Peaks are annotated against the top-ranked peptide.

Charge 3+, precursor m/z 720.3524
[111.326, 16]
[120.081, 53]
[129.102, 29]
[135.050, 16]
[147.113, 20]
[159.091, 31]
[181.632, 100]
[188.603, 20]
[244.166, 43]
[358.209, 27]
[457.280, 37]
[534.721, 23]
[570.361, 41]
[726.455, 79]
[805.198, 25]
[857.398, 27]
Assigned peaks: 147.113 -> y1; 244.166 -> y2; 358.209 -> y3; 457.280 -> y4; 570.361 -> y5; 726.455 -> y7; 857.398 -> b7; 129.102 -> y1-H2O; 120.081 -> immonium F
Putative peptide: KDGVFM[Oxidation]YFEDNAGVIVNPK
P(correct): 0.90
Modified residues: oxidation on M6 | Chemical formula: C98H147N23O30S | Monoisotopic mass: 2158.0405 Da | Mass error: -2.4 ppm | Matched intensity: 61% | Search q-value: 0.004 | Precursor neutral mass: 2158.035 Da | Order not fixed by the main ion series: K1-Y7, F8-A12, G13-V14

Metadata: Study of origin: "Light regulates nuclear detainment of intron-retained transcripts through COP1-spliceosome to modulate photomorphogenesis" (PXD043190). Sample organism: Arabidopsis thaliana. Sample details: genotype: DCS3 overexpression (HA tag); treatment: immunoprecipitation bait DCS3 (HA tag). The digesting enzyme was trypsin. Which instrument and fragmentation? Orbitrap Fusion and HCD.